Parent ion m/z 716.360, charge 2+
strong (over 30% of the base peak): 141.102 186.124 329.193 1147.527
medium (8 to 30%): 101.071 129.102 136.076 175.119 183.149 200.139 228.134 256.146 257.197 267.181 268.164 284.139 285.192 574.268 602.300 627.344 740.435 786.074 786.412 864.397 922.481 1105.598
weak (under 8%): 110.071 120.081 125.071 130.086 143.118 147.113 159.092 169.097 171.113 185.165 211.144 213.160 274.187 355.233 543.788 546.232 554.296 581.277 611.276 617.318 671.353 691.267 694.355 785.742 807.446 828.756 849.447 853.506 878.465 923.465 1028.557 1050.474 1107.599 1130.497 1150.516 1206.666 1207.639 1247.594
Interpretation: K(cam)VPWFDQQNGR, leaning, 70% or (cam)-KVPWFDQQNGR, doubtful, 20%
Taxon: Homo sapiens
Matched peaks (best match):
1147.527,y9+
602.300,y5+
175.119,y1+
864.397,y7+
285.192,b2+
574.268,y9++
268.164,b2-NH3+
257.197,a2+
267.181,b2-H2O+
101.071,immonium Q
120.081,immonium F
1050.474,y8+
546.232,PWFD internal
1130.497,y9-NH3+
159.092,immonium W

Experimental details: Derived from Homo sapiens. The sample: strain: HEK293T; material: cells; treatment: paclitaxel (mitotic arrest); time: mitosis; medium: DMEM with 10% fetal bovine serum; extract: anti-FLAG immunoprecipitation, in-gel digest. Proteins were proteolysed with trypsin. The spectra come from Q Exactive HF, and fragmentation was by HCD.